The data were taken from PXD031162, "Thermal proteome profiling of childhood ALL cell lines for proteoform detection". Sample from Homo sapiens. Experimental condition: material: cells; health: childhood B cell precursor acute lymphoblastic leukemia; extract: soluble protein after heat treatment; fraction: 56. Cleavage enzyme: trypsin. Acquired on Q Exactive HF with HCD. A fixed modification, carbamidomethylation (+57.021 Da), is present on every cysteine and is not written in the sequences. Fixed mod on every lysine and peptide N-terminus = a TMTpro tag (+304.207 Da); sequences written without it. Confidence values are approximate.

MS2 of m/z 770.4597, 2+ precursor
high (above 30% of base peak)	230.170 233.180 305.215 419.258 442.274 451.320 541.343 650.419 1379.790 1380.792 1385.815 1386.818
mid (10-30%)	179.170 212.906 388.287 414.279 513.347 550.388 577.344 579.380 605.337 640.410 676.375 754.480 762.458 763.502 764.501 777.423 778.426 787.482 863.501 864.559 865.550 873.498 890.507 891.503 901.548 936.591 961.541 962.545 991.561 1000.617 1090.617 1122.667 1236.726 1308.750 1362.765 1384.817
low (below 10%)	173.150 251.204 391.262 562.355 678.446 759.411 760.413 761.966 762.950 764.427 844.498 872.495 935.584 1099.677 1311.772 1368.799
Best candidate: NWATLAQK
Assignment confidence: very strong, 99%
Lower-ranked matches: none
Modifications: only the fixed ones
Elemental formula: C58[13C]14H116N14[15N]4O18
Calculated mass: 1538.9066 Da
Precursor error: -1.1 ppm
Explained intensity: 28%
Bond coverage: 7 of 7
Protein's organism: Homo sapiens
Neutral mass: 1538.905 Da
Peak annotations:
- 451.320: y1
- 305.215: tag ion
- 419.258: b1
- 650.419: y3
- 676.375: b3
- 777.423: b4
- 605.337: b2
- 579.380: y2
- 577.344: a2
- 890.507: b5
- 961.541: b6
- 763.502: y4
- 935.584: y6
- 391.262: a1
- 872.495: b5-H2O
- 759.411: b4-H2O
- 562.355: y2-NH3